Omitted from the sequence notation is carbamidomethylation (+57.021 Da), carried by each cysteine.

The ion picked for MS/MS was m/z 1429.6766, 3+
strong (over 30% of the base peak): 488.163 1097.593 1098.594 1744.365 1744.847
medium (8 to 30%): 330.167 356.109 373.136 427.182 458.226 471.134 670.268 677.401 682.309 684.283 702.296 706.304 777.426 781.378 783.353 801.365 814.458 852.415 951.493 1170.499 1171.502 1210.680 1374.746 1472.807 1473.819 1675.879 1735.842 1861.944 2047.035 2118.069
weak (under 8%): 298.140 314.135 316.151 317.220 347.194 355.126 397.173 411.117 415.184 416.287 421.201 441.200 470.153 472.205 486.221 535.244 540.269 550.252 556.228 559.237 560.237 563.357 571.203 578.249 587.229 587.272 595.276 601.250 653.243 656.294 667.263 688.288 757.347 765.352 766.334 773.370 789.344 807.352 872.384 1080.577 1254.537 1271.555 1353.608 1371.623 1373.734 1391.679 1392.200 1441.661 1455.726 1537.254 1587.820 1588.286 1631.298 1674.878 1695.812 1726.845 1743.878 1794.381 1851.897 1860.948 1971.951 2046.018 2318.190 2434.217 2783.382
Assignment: TIDQEDVPESTYQTTFDTVAGQWSDVYLPWHNFVAVK
Certainty: 0.99
Alternatives: none in contention
Elemental formula: C196H280N46O63; Cleavages seen: 17 of 36; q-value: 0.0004; Source protein: NAD(P)-binding domain-containing protein (CHLRE_06g274650v5, A0A2K3DNJ3); Taxon: Chlamydomonas reinhardtii; Observed mass: 4286.008 Da; Order not shown by the fragments: T1-D3, P8-A20, G21-Q22, S24-D25, P29-W30, A35-K37
Explained peaks: 298.140 (int. DTV-H2O); 314.135 (int. PES); 316.151 (int. DTV); 317.220 (y3); 330.167 (b3); 355.126 (int. DQE-H2O); 373.136 (int. DQE); 415.184 (int. PEST); 416.287 (y4); 421.201 (int. PWH); 441.200 (b4-NH3); 458.226 (b4); 472.205 (int. QEDV); 486.221 (int. IDQE); 488.163 (int. DQED); 535.244 (int. PWHN); 563.357 (y5); 578.249 (int. PESTY); 587.272 (b5); 677.401 (y6); 682.309 (int. PWHNF); 684.283 (b6-H2O); 702.296 (b6); 706.304 (int. PESTYQ); 773.370 (a7); 781.378 (int. PWHNFV); 783.353 (b7-H2O); 801.365 (b7); 814.458 (y7); 1097.593 (y9); 1098.594 (y9+i); 1210.680 (y10); 1373.734 (y11); 1374.746 (y11+i); 1472.807 (y12); 1473.819 (y12+i); 1674.878 (y14); 1860.948 (y15); 2046.018 (y17); 2047.035 (y17+i)

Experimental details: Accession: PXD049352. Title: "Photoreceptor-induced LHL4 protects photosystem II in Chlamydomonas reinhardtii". The biological material was derived from Chlamydomonas reinhardtii. The study examines how the LHC-like protein LHL4, induced by UV-B and blue light photoreceptor signalling in Chlamydomonas reinhardtii, protects photosystem II under light stress. Crosslinking mass spectrometry was applied to LHL4-containing blue native gel bands from thylakoids to map its interaction with monomeric photosystem II core complexes. Digestion of the proteins employed trypsin. Mass spectrometer: Orbitrap Exploris 480.